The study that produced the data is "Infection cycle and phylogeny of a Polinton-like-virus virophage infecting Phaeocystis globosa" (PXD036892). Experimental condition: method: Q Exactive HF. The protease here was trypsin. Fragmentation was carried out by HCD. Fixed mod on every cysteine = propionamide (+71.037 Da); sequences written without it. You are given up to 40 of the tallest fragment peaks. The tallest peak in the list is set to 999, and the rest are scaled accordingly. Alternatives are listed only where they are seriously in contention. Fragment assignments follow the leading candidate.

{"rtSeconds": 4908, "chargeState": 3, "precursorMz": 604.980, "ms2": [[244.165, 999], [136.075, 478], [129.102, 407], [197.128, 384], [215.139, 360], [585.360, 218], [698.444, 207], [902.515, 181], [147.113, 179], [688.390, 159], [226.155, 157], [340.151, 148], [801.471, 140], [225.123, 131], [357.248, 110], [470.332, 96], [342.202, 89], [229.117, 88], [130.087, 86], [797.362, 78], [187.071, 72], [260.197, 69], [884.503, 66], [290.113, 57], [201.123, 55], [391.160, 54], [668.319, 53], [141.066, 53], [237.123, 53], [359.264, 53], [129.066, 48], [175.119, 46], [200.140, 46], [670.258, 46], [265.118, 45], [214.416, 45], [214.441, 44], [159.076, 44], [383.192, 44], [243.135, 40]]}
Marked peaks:
- 147.11: y(1) +K
- 244.17: y(2) +P
- 357.25: y(3) +L
- 470.33: y(4) +L
- 585.36: y(5) +D
- 698.44: y(6) +L
- 884.50: y(8) +GE
- 243.14: b(2) +EL
- 129.10: y(1)-H2O
- 130.09: y(1)-NH3
- 226.16: y(2)-H2O
- 225.12: b(2)-H2O
- 340.15: b(3)-H2O
- 668.32: b(6)-H2O
- 797.36: b(7)-H2O
- 215.14: a(2)
- 159.08: int. DA-CO
- 187.07: int. DA
- 200.14: int. AK
- 201.12: int. LD-CO
- 229.12: int. LD
- 342.20: int. LDL
Putative IDs:
- ELDAKEENGELDLLPK | 99%
Calculated mass: 1811.9153 Da
Intensity explained: 65%
Cleavages seen: 8 of 15
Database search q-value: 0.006
Protein: Small ribosomal subunit protein uS2c (rps2, R9ZSE2)
Position in protein: 116-131